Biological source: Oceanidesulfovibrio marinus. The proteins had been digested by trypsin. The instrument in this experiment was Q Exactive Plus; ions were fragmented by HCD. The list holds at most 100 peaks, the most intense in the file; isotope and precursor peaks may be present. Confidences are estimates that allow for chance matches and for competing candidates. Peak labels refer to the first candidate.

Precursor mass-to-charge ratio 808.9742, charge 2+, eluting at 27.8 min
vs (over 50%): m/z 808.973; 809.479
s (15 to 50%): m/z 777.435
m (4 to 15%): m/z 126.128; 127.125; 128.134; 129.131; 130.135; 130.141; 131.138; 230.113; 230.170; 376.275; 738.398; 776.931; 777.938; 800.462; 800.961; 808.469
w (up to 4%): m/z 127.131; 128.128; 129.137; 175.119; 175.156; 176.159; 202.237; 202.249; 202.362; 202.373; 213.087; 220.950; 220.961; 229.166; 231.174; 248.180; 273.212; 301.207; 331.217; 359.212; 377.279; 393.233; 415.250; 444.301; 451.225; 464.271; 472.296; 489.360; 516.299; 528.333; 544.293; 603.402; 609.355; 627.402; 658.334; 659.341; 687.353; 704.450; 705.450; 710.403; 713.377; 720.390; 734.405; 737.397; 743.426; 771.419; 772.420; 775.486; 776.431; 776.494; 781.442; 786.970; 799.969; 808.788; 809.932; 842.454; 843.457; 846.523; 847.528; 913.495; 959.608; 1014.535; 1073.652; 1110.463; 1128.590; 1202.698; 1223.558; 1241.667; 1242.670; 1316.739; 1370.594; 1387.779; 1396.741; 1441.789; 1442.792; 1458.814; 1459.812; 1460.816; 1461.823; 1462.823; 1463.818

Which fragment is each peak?
808.97: precursor(2+), 809.48: precursor(2+) iso1, 130.14: reporter ion, 131.14: reporter ion, 126.13: reporter ion, 129.13: reporter ion, 230.17: whole tag, 127.13: reporter ion, 800.46: precursor-NH3(2+), 376.28: y1, 130.14: reporter ion, 128.13: reporter ion, 800.96: precursor-NH3(2+) iso1, 846.52: y6, 301.21: b1, 775.49: y5, 842.45: b6, 799.97: precursor-H2O(2+), 544.29: b3, 704.45: y4, 771.42: b5, 658.33: b4, 415.25: b2, 913.50: b7, 603.40: y3, 489.36: y2, 1073.65: y8, 1241.67: b10, 1316.74: y10, 273.21: a1, 1128.59: b9, 1014.54: b8, 843.46: b6 iso1, 959.61: y7, 743.43: a5, 516.30: a3, 1242.67: b10 iso1, 127.13: reporter ion, 847.53: y6 iso1, 705.45: y4 iso1, 129.14: reporter ion, 128.13: reporter ion, 772.42: b5 iso1, 231.17: whole tag iso1, 659.34: b4 iso1, 1202.70: y9, 377.28: y1 iso1, 776.49: y5 iso1

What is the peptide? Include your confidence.
1. (+229.16)-ANENLAATNLK(+229.16) | 0.99

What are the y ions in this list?
y1, y2, y3, y4, y5, y6, y7, y8, y9 and y10.

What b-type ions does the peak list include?
b1, b2, b3, b4, b5, b6, b7, b8, b9 and b10.